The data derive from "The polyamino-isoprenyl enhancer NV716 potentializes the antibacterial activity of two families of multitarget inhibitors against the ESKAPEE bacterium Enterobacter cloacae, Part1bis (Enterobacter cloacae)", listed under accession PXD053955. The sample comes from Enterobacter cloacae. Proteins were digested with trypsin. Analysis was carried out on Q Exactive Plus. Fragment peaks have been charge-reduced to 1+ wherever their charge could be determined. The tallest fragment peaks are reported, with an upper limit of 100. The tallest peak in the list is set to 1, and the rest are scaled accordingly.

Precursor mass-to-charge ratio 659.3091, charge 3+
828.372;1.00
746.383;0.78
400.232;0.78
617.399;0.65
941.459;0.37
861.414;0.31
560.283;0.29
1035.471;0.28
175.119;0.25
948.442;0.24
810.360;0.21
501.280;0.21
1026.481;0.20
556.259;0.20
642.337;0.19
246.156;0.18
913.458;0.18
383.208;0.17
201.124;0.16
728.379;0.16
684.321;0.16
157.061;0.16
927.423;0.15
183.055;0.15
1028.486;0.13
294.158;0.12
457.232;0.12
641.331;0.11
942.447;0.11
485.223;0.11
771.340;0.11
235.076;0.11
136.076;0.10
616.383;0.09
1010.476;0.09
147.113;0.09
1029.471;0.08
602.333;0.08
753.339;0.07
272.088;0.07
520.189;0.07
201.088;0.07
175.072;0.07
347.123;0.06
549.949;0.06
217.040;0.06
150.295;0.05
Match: AM(+31.99)LHAQSGISSDSGTTPGAR
Posterior probability: 0.85
Monoisotopic mass: 1974.9065 Da
Mass error: -0.5 ppm
Intensity explained: 71%
Bonds covered: 15 of 19
Explained peaks:
- 828.372: b8
- 746.383: y8
- 400.232: y4
- 941.459: b9
- 861.414: y9
- 1035.471: y11
- 175.119: y1
- 948.442: y10
- 810.360: b8-H2O
- 501.280: y5
- 556.259: b5
- 246.156: y2
- 913.458: a9
- 383.208: y4-NH3
- 201.124: internal IS
- 728.379: y8-H2O
- 684.321: b6
- 157.061: internal SS-H2O
- 1028.486: b10
- 641.331: y7-H2O
- 485.223: b4
- 771.340: b7
- 235.076: b2
- 1010.476: b10-H2O
- 602.333: y6
- 753.339: b7-H2O
- 175.072: internal SS
- 347.123: internal SDSG